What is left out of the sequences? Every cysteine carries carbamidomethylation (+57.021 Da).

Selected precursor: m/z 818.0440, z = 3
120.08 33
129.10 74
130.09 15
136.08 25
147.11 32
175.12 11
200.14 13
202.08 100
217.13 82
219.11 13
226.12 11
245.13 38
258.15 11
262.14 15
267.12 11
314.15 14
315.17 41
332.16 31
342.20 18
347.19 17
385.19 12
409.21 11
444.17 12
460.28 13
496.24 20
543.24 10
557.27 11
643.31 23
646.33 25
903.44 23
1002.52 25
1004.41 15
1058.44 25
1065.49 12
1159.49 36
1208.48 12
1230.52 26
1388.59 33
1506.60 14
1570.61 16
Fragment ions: y1 +K at 147.11 | y3 +AE at 347.19 | y4 +I at 460.28 | y8 at 903.44 | y9 +V at 1002.52 | b11 at 1208.48 | y1-H2O at 129.10 | y1-NH3 at 130.09 | y2-H2O at 258.15 | Y immonium at 136.08
Proposed sequence: YM[+15.9949]N[+0.9840]GHSDVVMGAAVVNDDVIAEK selected as M+1
Probability: 0.85
Other possibilities: none
Chemical formula: C103H163N27O38S2
Calculated mass: 2450.1094 Da
Explained intensity: 25%
Source protein: cystathionine gamma-lyase (LOC118272150, A0A2H1VG61)
Residues: 208-230

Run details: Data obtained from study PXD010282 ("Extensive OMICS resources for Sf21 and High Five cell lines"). The study covers Spodoptera frugiperda and Trichoplusia ni. Sample details: strain: Sf21; material: cells; extract: tryptic peptides, high pH reversed-phase prefractionated; method: MaxQuant Andromeda peak list, HCD FTMS. Digestion was done with trypsin. Note that fragments of known charge are reported as if singly charged.